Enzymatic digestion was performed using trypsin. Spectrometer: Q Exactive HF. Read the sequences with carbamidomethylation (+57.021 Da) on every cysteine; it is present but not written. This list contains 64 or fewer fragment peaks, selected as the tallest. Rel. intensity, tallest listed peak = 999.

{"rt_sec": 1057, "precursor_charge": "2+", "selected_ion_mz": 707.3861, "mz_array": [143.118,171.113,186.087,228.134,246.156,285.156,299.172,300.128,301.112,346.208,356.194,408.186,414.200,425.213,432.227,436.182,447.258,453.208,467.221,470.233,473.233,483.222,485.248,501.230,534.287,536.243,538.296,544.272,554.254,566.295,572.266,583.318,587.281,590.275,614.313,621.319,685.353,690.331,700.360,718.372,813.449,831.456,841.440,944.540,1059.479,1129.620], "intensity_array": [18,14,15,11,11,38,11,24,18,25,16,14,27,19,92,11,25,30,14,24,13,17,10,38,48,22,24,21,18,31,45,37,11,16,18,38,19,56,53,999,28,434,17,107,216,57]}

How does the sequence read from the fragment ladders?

Converting the precursor at m/z 707.3861 (2+) to neutral mass gives 1412.758 Da.

y ladder, read from the C-terminal end, beginning with water plus a proton (19.018):
y(n) 346.208: +327.190 = an open gap
y(n) 447.258: +101.050 = T
y(n) 534.287: +87.029 = S
y(n) 621.319: +87.032 = S
y(n) 718.372: +97.053 = P
y(n) 831.456: +113.084 = L/I
y(n) 944.540: +113.084 = L/I
y(n) 1129.620: +185.080 = a mass that would fit A + N, or G + Q
Step from the last y ion to MH+: 284.14 = a mass that would fit F + H, or Q + R

Reading from the N-terminal end, the b series starts at a proton (1.007):
b2 171.113: +170.106 = a mass that would fit A + V, or G + L/I
b3 285.156: +114.043 = N
b4 356.194: +71.038 = A
b5 470.233: +114.039 = N
b6 583.318: +113.085 = L/I

Partial sequence: {170.106}NANLLPSST{327.190}. L is written for L/I.

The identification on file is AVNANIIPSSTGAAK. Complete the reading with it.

The gap of 170.106 is AV, calculated 170.106.
The gap of 327.190 is GAAK, calculated 327.191.
Total: 1412.762 Da calculated, 1412.758 Da from the precursor.

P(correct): 99%
Peak identities: 718.372 (y8), 831.456 (y9), 944.540 (y10), 1129.620 (y12), 700.360 (y8-18), 534.287 (y6), 621.319 (y7), 285.156 (b3), 501.230 (int PSSTGA), 583.318 (b6), 566.295 (b6-17), 453.208 (b5-17), 813.449 (y9-18), 447.258 (y5), 346.208 (y4), 470.233 (b5), 300.128 (int NAN), 143.118 (a2), 356.194 (b4), 186.087 (int NA), 171.113 (b2), 228.134 (int NI), 299.172 (int ANI)